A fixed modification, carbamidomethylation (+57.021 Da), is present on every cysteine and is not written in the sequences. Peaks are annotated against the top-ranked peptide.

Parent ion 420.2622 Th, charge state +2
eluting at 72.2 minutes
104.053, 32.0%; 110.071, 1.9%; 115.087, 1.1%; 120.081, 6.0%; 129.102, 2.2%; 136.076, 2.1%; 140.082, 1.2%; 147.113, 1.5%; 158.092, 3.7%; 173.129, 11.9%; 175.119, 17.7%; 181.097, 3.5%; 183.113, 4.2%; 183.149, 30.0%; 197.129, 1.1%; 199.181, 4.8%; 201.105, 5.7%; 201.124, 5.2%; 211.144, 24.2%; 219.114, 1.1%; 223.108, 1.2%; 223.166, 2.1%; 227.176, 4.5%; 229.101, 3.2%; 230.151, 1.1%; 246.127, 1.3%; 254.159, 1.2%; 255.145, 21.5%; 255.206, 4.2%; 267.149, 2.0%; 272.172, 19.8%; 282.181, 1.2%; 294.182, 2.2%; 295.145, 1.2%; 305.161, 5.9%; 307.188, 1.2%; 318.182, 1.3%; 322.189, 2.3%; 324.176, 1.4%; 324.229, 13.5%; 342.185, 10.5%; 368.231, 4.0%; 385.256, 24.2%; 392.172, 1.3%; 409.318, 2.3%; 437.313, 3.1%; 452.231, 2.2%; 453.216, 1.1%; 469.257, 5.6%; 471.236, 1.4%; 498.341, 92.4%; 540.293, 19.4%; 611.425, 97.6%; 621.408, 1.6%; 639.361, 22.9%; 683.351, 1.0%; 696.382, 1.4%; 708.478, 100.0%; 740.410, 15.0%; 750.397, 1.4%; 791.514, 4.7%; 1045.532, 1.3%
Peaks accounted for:
- 175.119: y1 +R
- 272.172: y2 +P
- 385.256: y3 +I
- 498.341: y4 +I
- 611.425: y5 +L
- 708.478: y6 +P
- 229.101: b2 +MP
- 342.185: b3 +L
- 158.092: y1-NH3
- 254.159: y2-H2O
- 255.145: y2-NH3
- 368.231: y3-NH3
- 324.176: b3-H2O
- 201.105: a2
- 183.149: internal-PL-CO
- 199.181: internal-LI-CO
- 211.144: internal-PL
- 227.176: internal-LI
- 324.229: internal-PLI
- 437.313: internal-PLII
- 104.053: imm M
Rank 1: MPLIIPR
Match probability: 99%
Modified residues: none
Elemental formula: C39H70N10O8S
Monoisotopic mass: 838.5099 Da
Precursor mass error: -0.0 ppm
Bonds covered: 6 of 6
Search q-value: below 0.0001
Protein: Tyrosinase copper-binding domain-containing protein (g.24547, A0A1B6ERM2)
Precursor neutral mass: 838.510 Da

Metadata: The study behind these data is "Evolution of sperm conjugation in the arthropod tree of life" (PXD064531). Spermatostyles microdissected from seminal vesicles, sperm removed, solubilised in Laemmli buffer, separated by SDS-PAGE into 4 slices, in-gel trypsin digestion; nanoLC C18 90 min gradient on Orbitrap Fusion Lumos, data-dependent top-20 CID MS/MS. Sample details: organism: Cuerna striata; material: spermatostyles (pooled from several males); extract: SDS-PAGE gel slice, in-gel tryptic digest; fraction: gel slice 2. Proteolytic enzyme: trypsin. The peptides were measured on Orbitrap Fusion Lumos.